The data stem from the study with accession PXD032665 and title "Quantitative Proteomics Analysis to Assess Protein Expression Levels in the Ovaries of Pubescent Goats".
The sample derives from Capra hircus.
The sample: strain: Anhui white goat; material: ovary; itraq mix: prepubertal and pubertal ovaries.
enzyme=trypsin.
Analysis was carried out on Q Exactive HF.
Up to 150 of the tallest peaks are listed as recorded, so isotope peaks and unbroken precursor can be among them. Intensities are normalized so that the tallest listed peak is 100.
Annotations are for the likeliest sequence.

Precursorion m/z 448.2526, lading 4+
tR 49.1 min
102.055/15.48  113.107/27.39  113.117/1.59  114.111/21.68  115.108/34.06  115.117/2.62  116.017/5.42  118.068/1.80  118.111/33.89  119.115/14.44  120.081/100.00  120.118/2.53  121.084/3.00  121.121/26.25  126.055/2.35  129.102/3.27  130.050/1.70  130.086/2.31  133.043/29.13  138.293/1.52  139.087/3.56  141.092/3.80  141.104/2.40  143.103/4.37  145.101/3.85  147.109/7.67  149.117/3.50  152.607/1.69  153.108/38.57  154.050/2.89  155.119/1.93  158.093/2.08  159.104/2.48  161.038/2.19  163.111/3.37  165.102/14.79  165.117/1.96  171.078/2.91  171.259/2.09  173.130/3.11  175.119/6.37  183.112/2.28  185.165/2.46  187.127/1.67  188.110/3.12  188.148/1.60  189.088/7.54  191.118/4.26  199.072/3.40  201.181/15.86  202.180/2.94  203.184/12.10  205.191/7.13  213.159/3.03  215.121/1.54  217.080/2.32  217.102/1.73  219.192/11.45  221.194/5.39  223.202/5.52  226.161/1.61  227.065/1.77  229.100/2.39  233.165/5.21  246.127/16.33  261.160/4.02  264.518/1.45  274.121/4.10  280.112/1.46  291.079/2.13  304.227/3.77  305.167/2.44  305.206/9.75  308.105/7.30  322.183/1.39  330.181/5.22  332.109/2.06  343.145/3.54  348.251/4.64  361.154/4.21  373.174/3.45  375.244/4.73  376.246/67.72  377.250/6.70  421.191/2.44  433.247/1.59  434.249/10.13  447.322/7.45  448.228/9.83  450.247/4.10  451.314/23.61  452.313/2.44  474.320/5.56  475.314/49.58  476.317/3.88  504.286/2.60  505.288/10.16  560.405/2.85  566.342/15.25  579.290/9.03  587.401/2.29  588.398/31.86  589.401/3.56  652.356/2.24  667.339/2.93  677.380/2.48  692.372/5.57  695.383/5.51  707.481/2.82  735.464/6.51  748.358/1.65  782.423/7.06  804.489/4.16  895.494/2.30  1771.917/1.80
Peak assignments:
y1 451.314
y1^2 226.161
y2 566.342
y3 695.383
y4 782.423
b1 376.246
b2 475.314
b3 588.398
b4 735.464
b5 895.494
y3-H2O 677.380
a1 348.251
a3 560.405
C(cam)LS internal 361.154
imm. E 102.055
imm. C(cam) 133.043
reporter ion 113.107
reporter ion 113.117
reporter ion 114.111
reporter ion 115.108
reporter ion 115.117
reporter ion 118.111
reporter ion 119.115
reporter ion 120.118
reporter ion 121.121
b1+i 377.250
y1+i 452.313
b2+i 476.317
b3+i 589.401
Sequence: (itraq8)-AVLFC(cam)LSEDK(itraq8) [99%]
Monoisotopic mass: 1788.9905 Da
Precursor error: -5.2 ppm
Backbone bonds with an ion: 9 of 9
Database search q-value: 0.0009
Precursor neutral mass: 1788.981 Da
Order taken from the database: none